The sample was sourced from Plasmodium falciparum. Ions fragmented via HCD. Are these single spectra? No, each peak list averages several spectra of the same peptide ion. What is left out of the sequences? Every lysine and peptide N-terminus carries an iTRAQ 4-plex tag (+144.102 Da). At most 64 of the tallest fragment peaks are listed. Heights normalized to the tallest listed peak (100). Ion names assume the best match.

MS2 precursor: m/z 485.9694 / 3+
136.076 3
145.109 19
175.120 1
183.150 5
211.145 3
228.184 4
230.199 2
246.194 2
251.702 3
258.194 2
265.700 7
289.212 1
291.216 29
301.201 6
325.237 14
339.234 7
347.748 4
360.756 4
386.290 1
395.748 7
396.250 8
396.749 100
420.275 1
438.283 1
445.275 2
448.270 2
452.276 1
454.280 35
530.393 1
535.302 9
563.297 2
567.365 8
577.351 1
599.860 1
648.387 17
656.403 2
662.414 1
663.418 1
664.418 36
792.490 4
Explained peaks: 136.076 -> immonium Y; 145.109 -> intact tag; 183.150 -> int. PL-CO; 211.145 -> int. PL; 230.199 -> a(1); 258.194 -> b(1); 265.700 -> b(2)++; 291.216 -> y(1); 339.234 -> b(3)++; 396.749 -> b(4)++; 420.275 -> int. KF; 445.275 -> b(5)++; 454.280 -> y(2); 530.393 -> b(2); 535.302 -> int. KFD; 567.365 -> y(3); 599.860 -> y(7)++; 664.418 -> y(4); 792.490 -> b(4)
Putative IDs:
- IKFDPLYK, very high, 99%
Formula: C63[13C]9H114N13[15N]3O15
Theoretical neutral mass: 1454.8863 Da
Matched intensity: 77%
Cleavages seen: 7 of 7
Residues the ladder does not order: none